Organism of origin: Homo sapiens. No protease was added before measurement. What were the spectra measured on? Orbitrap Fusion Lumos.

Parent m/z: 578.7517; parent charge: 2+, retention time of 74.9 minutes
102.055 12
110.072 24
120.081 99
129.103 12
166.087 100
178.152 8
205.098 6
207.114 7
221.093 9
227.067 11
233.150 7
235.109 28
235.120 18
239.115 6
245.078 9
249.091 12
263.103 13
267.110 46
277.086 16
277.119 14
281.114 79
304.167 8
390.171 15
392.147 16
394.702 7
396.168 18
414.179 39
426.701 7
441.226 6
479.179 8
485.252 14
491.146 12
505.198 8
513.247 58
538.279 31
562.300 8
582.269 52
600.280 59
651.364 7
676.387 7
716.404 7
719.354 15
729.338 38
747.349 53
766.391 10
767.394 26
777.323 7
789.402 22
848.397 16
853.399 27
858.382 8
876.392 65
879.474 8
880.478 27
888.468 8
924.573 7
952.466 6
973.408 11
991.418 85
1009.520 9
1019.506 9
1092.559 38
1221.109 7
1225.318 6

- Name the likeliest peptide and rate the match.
  HEFVSFEDF [99%]

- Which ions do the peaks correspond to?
  166.087 y1 +F, 281.114 y2 +D, 267.110 b2 +HE, 414.179 b3 +F, 513.247 b4 +V, 600.280 b5 +S, 747.349 b6 +F, 876.392 b7 +E, 991.418 b8 +D, 263.103 y2-H2O, 392.147 y3-H2O, 396.168 b3-H2O, 582.269 b5-H2O, 729.338 b6-H2O, 858.382 b7-H2O, 973.408 b8-H2O, 239.115 a2, 485.252 a4, 719.354 a6, 848.397 a7, 207.114 int(SF-CO), 227.067 int(ED-H2O), 235.109 int(SF), 245.078 int(ED), 277.119 int(EF), 479.179 int(SFED), 102.055 immonium E, 110.072 immonium H, 120.081 immonium F
Probably co-isolated: M[+15.9949]EIDIPHVW/2 at m/z 578.28, with 205.098 y1, 277.086 b2, 304.167 y2, 390.171 b3, 441.226 y3, 505.198 b4, 538.279 y4, 651.364 y5, 766.391 y6, 879.474 y7